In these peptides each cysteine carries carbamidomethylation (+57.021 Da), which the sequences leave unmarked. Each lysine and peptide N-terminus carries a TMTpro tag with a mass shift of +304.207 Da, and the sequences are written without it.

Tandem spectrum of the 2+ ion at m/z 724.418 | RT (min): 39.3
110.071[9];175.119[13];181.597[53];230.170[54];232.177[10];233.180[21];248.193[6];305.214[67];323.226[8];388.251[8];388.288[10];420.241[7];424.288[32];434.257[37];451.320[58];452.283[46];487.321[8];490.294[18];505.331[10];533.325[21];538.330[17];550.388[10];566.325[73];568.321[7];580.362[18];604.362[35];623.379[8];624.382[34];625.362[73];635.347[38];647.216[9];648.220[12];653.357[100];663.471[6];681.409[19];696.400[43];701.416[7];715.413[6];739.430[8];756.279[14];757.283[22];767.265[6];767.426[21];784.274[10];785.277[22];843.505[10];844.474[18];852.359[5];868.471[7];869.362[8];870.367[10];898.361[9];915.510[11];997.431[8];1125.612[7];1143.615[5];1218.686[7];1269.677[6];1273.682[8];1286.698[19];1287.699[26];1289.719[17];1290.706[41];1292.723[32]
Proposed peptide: T(fo)VAYTEK
Posterior probability: 90%
Calculated mass: 1446.8215 Da
Share of listed intensity explained: 25%
Backbone bonds with an ion: 6 of 6
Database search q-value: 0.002
Protein match: Protein disulfide-isomerase A3 (Pdia3, P27773)
Protein positions: 219-225
Observed mass: 1446.821 Da
Residues the ladder does not order: none
Peak assignments:
451.32	y1
580.36	y2
681.41	y3
844.47	y4
915.51	y5
434.26	b1
533.33	b2
604.36	b3
767.43	b4
868.47	b5
505.33	a2
739.43	a4
715.41	parent-18^2+
305.21	tag ion

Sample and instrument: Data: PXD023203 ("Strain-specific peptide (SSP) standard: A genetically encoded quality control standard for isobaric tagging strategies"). Organism of origin: Mus musculus. Sample conditions: material: liver; mixed channels: liver from 8 mouse strains (129S1/SvImJ, A/J, C57BL/6J, CAST/EiJ, NOD/ShiLtJ, NZO/HlLtJ, PWK/PhJ, WSB/EiJ). Protease used: trypsin. Note that the data were acquired on Orbitrap Eclipse with HCD fragmentation.